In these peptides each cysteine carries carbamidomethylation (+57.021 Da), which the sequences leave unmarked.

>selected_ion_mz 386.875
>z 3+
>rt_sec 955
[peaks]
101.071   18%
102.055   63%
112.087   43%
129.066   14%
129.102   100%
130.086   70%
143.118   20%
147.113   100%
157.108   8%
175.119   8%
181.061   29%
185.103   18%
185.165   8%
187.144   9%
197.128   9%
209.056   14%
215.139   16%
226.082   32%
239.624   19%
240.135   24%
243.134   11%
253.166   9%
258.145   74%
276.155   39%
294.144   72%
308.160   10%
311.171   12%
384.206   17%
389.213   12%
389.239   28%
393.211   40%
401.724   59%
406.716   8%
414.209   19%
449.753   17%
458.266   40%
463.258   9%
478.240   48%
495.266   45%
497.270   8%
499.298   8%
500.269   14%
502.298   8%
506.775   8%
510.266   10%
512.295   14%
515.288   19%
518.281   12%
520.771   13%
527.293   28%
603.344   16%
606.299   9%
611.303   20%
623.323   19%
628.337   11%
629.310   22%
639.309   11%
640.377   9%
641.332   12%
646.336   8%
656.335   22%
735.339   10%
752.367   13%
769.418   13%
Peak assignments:
147.113 → y1 +K
276.155 → y2 +E
389.239 → y3 +I
518.281 → y4 +E
646.336 → y5 +Q
401.724 → y6^2 +R
458.266 → y7^2 +L
515.288 → y8^2 +N
641.332 → b5
129.102 → y1-H2O
130.086 → y1-NH3
258.145 → y2-H2O
500.269 → y4-H2O
629.310 → y5-NH3
393.211 → y6-NH3^2
449.753 → y7-NH3^2
506.775 → y8-NH3^2
226.082 → b2-H2O
495.266 → b4-H2O
623.323 → b5-H2O
752.367 → b6-H2O
102.055 → a1
215.139 → internal EI-CO
243.134 → internal EI
414.209 → internal RQE
512.295 → internal NLRQ
527.293 → internal LRQE
101.071 → imm(Q)
112.087 → imm(R-NH3)
ID: ENLRQEIEK
Probability: 99%
PTMs: none; Formula: C48H83N15O18; Cleavages seen: 8 of 8; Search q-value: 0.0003; Species: Homo sapiens; Residues the ladder does not order: none

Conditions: Material from Homo sapiens was analysed. Sample details: material: right atrium biopsy; clinical group: mitral valve regurgitation; fraction: 6. The protease here was trypsin. For these measurements the instrument was Q Exactive and fragmentation was done by HCD.